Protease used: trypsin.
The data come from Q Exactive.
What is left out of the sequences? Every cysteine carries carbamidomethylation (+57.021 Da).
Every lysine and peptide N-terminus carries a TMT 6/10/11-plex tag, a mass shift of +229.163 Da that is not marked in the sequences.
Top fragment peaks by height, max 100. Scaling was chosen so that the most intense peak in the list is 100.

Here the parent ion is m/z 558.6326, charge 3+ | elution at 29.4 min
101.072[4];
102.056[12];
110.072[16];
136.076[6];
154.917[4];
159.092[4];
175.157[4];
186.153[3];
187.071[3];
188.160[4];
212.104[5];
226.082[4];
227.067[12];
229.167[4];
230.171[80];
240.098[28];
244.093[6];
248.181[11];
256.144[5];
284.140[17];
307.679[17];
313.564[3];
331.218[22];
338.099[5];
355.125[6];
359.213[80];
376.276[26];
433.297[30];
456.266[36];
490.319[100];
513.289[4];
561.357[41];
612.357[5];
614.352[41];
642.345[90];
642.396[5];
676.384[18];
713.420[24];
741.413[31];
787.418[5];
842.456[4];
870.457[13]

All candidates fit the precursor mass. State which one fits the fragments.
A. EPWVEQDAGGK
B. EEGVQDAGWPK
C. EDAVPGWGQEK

Answer: A (EPWVEQDAGGK). Counting the matched b and y ions gives 10 for A, 2 for B and 3 for C.

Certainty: confident, 99%
Fragment annotation: 101.07 is imm Q, 102.06 is imm E, 159.09 is imm W, 187.07 is internal-DA, 230.17 is tag ion, 244.09 is internal-QD, 256.14 is internal-PW-CO, 284.14 is internal-PW, 331.22 is a1, 359.21 is b1, 376.28 is y1, 433.30 is y2, 456.27 is b2, 490.32 is y3, 561.36 is y4, 614.35 is a3, 642.35 is b3, 676.38 is y5, 713.42 is a4, 741.41 is b4, 787.42 is y6-NH3, 842.46 is a5, 870.46 is b5